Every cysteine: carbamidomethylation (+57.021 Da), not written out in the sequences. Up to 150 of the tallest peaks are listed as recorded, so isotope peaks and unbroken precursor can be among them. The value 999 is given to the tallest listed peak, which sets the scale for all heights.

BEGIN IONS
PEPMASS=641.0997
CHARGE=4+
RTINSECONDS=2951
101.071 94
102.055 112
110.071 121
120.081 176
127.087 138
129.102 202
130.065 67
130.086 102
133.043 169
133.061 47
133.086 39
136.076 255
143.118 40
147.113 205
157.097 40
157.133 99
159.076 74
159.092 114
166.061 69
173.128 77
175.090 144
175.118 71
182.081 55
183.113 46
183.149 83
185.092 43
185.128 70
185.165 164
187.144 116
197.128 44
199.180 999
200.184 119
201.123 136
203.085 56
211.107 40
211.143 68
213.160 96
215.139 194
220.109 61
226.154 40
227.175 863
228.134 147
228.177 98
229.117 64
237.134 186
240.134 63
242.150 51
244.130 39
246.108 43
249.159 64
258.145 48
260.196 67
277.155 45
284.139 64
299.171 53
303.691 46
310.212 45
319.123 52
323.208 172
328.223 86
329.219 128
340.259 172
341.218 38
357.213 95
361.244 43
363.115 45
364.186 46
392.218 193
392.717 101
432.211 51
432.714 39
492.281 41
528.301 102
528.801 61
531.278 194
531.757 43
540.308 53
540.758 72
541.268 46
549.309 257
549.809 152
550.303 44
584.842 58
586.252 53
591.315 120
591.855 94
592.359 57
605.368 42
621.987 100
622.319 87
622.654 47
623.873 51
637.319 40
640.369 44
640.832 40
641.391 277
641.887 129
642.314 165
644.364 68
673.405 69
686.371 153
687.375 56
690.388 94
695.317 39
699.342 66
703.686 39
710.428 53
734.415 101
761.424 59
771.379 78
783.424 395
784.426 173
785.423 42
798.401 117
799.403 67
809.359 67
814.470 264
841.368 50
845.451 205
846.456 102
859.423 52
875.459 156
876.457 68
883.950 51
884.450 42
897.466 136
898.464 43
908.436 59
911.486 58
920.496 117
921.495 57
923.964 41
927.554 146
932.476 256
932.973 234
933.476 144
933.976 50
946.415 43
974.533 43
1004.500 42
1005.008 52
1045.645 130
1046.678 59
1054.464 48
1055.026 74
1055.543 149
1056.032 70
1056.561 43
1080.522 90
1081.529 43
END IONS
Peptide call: ILLLTGSPPKPCDNPIGDHYLLK
Confidence: 99%
Lower-ranked matches: none found
Formula: C117H189N29O33S | Cleavages seen: 13 of 22 | Order not shown by the fragments: G6-S7, P9-K10, P11-N14, P15-I16, G17-D18, H19-Y20
Assigned peaks:
mz,ion
147.113,y1
260.196,y2
187.144,y3^2+
673.405,y5
845.451,y7
528.301,y9^2+
771.379,y13^2+
883.950,y15^2+
932.476,y16^2+
621.987,y16^3+
1004.500,y18^2+
1055.026,y19^2+
703.686,y19^3+
227.175,b2
340.259,b3
129.102,y1-18
130.086,y1-17
923.964,y16-17^2+
199.180,a2
246.108,TGS internal
310.212,LLT-18 internal
323.208,PPK internal
328.223,LLT internal
695.317,PPKPCD internal
110.071,imm(H)
133.043,imm(C(cam))
136.076,imm(Y)
200.184,a2 isotope
228.177,b2 isotope
528.801,y9^2+ isotope
622.319,y16^3+ isotope
622.654,y16^3+ 2nd isotope
846.456,y7 isotope
884.450,y15^2+ isotope
932.973,y16^2+ isotope
933.476,y16^2+ 2nd isotope
933.976,y16^2+ 3rd isotope
1005.008,y18^2+ isotope
Probably co-isolated: VLQNDIDLLNPPAELEK [z=3] - b2 213.160, b3 341.218, y6 686.371, y7 783.424, b7 798.401, y8 897.466, b8 911.486

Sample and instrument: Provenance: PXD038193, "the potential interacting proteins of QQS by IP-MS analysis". The specimen is from Arabidopsis thaliana. Sample details: material: anthers; time: flower stage 12-15; genotype: wild type; extract: anti-FLAG immunoprecipitation. The sample was digested using trypsin. Data were collected with HCD fragmentation on LTQ.